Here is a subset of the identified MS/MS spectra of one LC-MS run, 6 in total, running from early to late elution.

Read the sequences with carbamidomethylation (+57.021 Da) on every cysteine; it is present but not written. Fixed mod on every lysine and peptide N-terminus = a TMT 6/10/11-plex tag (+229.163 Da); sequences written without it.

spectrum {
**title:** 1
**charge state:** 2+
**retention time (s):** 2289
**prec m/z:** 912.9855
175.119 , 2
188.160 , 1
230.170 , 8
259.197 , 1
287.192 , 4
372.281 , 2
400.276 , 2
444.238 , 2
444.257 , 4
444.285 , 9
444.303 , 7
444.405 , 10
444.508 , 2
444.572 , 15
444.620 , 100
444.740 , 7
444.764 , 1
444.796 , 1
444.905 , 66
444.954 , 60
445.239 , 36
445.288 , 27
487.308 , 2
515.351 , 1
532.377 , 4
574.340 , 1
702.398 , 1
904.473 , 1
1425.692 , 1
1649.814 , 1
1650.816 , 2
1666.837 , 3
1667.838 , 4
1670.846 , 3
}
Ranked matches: {"GLSSQCSNTEKR": "highly likely, 90%"}
Fragment ions:
y1: 175.12
intact tag: 230.17
a1: 259.20
b1: 287.19
a2: 372.28
b2: 400.28
b3: 487.31
y2-NH3: 515.35
y2: 532.38
b4: 574.34
b5: 702.40
prec-NH3²⁺: 904.47
y10: 1425.69

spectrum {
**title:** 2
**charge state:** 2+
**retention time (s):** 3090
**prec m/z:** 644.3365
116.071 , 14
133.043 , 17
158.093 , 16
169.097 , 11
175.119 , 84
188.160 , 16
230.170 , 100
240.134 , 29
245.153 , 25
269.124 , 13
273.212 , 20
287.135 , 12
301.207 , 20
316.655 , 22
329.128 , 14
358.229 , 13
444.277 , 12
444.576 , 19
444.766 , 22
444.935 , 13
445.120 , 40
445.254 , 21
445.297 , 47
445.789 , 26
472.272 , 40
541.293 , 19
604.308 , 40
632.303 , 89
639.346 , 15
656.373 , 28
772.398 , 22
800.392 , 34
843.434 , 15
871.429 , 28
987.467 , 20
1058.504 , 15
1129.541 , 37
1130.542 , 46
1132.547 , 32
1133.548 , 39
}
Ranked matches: {"AGNCPAALER": "almost certain, 99%"}
Fragment ions:
immonium C(cam): 133.04
y1-NH3: 158.09
y1: 175.12
intact tag: 230.17
int PAA: 240.13
a1: 273.21
y2-NH3: 287.14
b1: 301.21
int CPA: 329.13
b2: 358.23
a3: 444.28
b3: 472.27
a4: 604.31
b4: 632.30
y6-NH3: 639.35
y6: 656.37
a6: 772.40
b6: 800.39
a7: 843.43
b7: 871.43
y9: 987.47

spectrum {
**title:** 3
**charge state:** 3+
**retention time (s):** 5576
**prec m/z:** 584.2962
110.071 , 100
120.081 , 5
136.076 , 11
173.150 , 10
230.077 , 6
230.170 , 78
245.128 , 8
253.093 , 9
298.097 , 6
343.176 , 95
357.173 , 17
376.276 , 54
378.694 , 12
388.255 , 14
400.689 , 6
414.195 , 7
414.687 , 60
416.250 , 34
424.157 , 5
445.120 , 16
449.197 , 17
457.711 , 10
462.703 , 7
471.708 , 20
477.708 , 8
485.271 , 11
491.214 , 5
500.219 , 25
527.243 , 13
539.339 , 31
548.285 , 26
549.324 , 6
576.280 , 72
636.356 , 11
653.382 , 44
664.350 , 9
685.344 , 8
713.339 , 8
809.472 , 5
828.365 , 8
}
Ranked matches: {"WCHDNGVNYK": "almost certain, 99%"}
Fragment ions:
immonium H: 110.07
immonium Y: 136.08
int DN: 230.08
intact tag: 230.17
int HD: 253.09
int CH: 298.10
b3²⁺: 357.17
y1: 376.28
a1: 388.26
b4²⁺: 414.69
b1: 416.25
int HDNG: 424.16
b5-H2O²⁺: 462.70
b5²⁺: 471.71
b6-H2O²⁺: 491.21
b6²⁺: 500.22
y2: 539.34
a2: 548.29
b2: 576.28
y3-NH3: 636.36
y3: 653.38
a3: 685.34
b3: 713.34
y5: 809.47
b4: 828.37

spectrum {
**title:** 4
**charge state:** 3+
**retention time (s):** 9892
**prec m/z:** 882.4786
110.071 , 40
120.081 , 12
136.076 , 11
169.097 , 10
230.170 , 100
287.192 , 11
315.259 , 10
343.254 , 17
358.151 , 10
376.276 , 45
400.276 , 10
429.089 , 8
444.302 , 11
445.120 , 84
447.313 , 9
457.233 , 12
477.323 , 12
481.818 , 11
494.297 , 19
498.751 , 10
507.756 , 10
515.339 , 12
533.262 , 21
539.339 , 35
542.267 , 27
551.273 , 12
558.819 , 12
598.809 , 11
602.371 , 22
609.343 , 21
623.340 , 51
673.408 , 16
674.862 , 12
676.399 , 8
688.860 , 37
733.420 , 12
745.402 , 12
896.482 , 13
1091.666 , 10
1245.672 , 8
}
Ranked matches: {"TKPSDEEMLFIYGHYK": "almost certain, 99%"}
Fragment ions:
immonium H: 110.07
immonium F: 120.08
immonium Y: 136.08
intact tag: 230.17
int YGH: 358.15
y1: 376.28
b5²⁺: 494.30
y2: 539.34
b6²⁺: 558.82
b7²⁺: 623.34
y3: 676.40
b8²⁺: 688.86
y4: 733.42
b9²⁺: 745.40
y5: 896.48
b7: 1245.67

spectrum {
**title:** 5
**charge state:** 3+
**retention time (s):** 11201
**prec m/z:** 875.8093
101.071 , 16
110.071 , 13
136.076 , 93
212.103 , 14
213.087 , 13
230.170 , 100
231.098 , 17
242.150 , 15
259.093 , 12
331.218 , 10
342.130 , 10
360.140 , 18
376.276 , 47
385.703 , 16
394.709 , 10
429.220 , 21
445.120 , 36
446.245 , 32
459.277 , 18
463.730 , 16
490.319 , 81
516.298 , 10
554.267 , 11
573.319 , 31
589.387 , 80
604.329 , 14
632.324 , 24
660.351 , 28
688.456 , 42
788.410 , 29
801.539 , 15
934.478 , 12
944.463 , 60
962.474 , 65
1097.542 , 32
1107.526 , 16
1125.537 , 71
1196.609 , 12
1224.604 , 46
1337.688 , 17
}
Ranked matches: {"TQGGSQSSYVLQTEELVVNK": "almost certain, 99%"}
Fragment ions:
immonium Q: 101.07
immonium Y: 136.08
int TE-H2O: 213.09
intact tag: 230.17
int TE: 231.10
int LQ: 242.15
int EE: 259.09
b1: 331.22
int TEE-H2O: 342.13
int TEE: 360.14
y1: 376.28
b2: 459.28
y2: 490.32
b3: 516.30
b4: 573.32
y3: 589.39
b5: 660.35
y4: 688.46
b6: 788.41
y5: 801.54
a8: 934.48
b8-H2O: 944.46
b8: 962.47
a9: 1097.54
b9-H2O: 1107.53
b9: 1125.54
a10: 1196.61
b10: 1224.60
b11: 1337.69

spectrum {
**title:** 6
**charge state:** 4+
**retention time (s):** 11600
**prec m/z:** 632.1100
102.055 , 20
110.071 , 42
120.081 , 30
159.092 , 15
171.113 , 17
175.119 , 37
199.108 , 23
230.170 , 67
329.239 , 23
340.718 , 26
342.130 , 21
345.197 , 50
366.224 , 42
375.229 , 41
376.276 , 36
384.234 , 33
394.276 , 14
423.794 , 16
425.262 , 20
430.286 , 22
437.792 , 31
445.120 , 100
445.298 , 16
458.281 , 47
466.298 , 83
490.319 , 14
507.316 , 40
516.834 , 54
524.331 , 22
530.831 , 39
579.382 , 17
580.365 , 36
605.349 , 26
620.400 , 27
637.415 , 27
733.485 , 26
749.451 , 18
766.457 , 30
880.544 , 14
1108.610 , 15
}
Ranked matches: {"VHITSLLPTPEDNLEIVLHR": "almost certain, 99%"}
Fragment ions:
immonium E: 102.06
immonium H: 110.07
y1: 175.12
intact tag: 230.17
b1: 329.24
b4²⁺: 340.72
int PED: 342.13
b5-H2O²⁺: 375.23
b5²⁺: 384.23
y3: 425.26
b2: 466.30
y4: 524.33
b3: 579.38
y5: 637.42
b5-H2O: 749.45
y6: 766.46
b6: 880.54
y9: 1108.61

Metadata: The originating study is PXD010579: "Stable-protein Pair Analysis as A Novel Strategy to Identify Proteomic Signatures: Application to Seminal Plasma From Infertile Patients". This one is from Homo sapiens. Cell-free seminal plasma; reduction with TCEP, alkylation with IAA, acetone precipitation, trypsin digestion; TMT 10-plex labelling, C18 clean-up; nano-LC C18 320 min gradient on LTQ-Orbitrap Velos, positive mode, top-50 HCD MS2. The sample: material: seminal plasma. Protease: trypsin. Mass spectrometer LTQ Orbitrap Velos, fragmentation HCD.